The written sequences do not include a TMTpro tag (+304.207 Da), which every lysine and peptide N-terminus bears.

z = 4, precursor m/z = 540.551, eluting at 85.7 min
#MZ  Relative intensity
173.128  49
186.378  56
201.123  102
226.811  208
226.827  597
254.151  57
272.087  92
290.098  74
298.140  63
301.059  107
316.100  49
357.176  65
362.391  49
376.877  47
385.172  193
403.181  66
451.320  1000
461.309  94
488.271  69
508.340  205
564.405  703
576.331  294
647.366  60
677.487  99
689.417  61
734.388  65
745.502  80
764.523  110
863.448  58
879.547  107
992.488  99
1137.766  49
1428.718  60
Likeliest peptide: GVDASEEFLSALQGK
Estimated probability: 0.99
Runners-up: none in contention
Mods: only the fixed ones
Chemical formula: C83[13C]14H157N19[15N]4O31
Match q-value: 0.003
Residues the ladder does not order: G1-V2, F8-Q13
Explained peaks: 451.320: y1, 461.309: b2, 508.340: y2, 576.331: b3, 647.366: b4, 734.388: b5, 863.448: b6, 992.488: b7

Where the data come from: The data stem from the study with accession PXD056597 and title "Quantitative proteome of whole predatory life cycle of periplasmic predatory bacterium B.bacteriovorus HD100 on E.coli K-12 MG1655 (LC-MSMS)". Organism: Bdellovibrio bacteriovorus HD100. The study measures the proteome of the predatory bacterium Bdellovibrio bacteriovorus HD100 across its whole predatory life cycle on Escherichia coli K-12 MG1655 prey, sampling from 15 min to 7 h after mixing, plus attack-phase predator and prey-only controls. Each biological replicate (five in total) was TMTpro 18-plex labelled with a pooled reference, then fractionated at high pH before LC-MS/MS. Sample conditions: strain: HD100 and K-12 MG1655; material: cell pellet; genotype: wild type; medium: Ca/HEPES buffer. The digesting enzyme was trypsin. Instrument for these spectra: Orbitrap Fusion Lumos.